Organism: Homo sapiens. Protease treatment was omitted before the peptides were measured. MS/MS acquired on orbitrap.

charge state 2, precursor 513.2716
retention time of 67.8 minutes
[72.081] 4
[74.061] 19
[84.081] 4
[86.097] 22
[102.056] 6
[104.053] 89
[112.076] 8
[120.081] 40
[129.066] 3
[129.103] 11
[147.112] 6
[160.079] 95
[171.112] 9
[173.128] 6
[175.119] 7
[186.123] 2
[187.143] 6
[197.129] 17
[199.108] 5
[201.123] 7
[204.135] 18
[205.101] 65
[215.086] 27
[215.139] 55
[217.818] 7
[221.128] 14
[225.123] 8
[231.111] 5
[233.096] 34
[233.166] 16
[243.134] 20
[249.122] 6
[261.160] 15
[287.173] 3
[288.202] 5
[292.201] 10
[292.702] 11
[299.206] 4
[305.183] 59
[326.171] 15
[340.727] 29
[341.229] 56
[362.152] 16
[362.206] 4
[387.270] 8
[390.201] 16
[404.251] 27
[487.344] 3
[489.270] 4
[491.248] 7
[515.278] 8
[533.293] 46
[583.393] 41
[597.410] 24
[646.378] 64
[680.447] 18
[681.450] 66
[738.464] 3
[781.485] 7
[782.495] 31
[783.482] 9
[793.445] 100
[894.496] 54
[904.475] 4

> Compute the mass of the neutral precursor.
From (m/z − 1.00728) × 2 we get 1024.529 Da.

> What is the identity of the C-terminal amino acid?
Lysine (K).

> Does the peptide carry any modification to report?
No, nothing to report.

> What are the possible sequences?
MTFLEVTGK
Match confidence: confident

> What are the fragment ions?
imm(V) (72.081), imm(T) (74.061), imm(K-NH3) (84.081), imm(L/I) (86.097), imm(E) (102.056), imm(M) (104.053), imm(F) (120.081), y(1)-H2O (129.103), y(1) (147.112), VT-CO internal (173.128), y(2)-H2O (186.123), VT internal (201.123), y(2) (204.135), a(2) (205.101), b(2)-H2O (215.086), LE-CO internal (215.139), TF-CO internal (221.128), LE-H2O internal (225.123), TF-H2O internal (231.111), b(2) (233.096), FL-CO internal (233.166), LE internal (243.134), TF internal (249.122), FL internal (261.160), y(3)-H2O (287.173), y(3) (305.183), b(3)-H2O (362.152), TFL internal (362.206), FLE internal (390.201), y(4) (404.251), FLEV internal (489.270), TFLE internal (491.248), y(5) (533.293), y(6) (646.378), y(7) (793.445), y(8) (894.496)

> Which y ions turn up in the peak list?
y1, y2, y3, y4, y5, y6, y7 and y8.

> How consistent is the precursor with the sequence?
The theoretical value, m/z 513.2704, yields a relative error of +2.3 ppm.

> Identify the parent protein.
Bcl-2-related protein A1 (BCL2A1, Q16548), residues 155 to 163; number of other genes with the same peptide: 1.

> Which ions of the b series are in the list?
b2.